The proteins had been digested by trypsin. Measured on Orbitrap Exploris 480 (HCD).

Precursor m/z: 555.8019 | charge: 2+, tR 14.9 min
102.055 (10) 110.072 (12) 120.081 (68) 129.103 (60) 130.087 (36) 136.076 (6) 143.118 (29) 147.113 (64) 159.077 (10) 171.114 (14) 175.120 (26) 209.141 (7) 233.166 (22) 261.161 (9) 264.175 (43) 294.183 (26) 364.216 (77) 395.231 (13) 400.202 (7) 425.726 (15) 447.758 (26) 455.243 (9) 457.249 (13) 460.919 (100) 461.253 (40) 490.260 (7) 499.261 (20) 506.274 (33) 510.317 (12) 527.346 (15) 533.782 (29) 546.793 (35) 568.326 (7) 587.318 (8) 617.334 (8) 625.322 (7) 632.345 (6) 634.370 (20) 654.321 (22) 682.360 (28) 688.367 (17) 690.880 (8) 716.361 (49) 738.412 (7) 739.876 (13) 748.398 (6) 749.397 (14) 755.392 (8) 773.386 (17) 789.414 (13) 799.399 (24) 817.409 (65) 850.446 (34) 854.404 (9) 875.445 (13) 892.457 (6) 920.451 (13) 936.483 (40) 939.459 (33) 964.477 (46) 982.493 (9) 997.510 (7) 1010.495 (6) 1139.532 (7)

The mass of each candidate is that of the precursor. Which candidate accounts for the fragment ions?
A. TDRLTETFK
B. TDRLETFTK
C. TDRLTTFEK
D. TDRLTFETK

Result: A, TDRLTETFK. How many b and y ions match? 10 for A, 7 for B, 7 for C and 6 for D.

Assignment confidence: 90%
Peak assignments: 120.081 -> imm. F, 817.409 -> b(7), 147.113 -> y(1), 129.103 -> y(1)-H2O, 716.361 -> b(6), 964.477 -> b(8), 936.483 -> a(8), 130.087 -> y(1)-NH3, 546.793 -> p-H2O++, 294.183 -> y(2), 447.758 -> y(7)++, 799.399 -> b(7)-H2O, 688.367 -> a(6), 395.231 -> y(3), 789.414 -> a(7), 102.055 -> imm. E, 587.318 -> b(5), 400.202 -> b(7)-H2O++, 625.322 -> y(5), 738.412 -> y(6)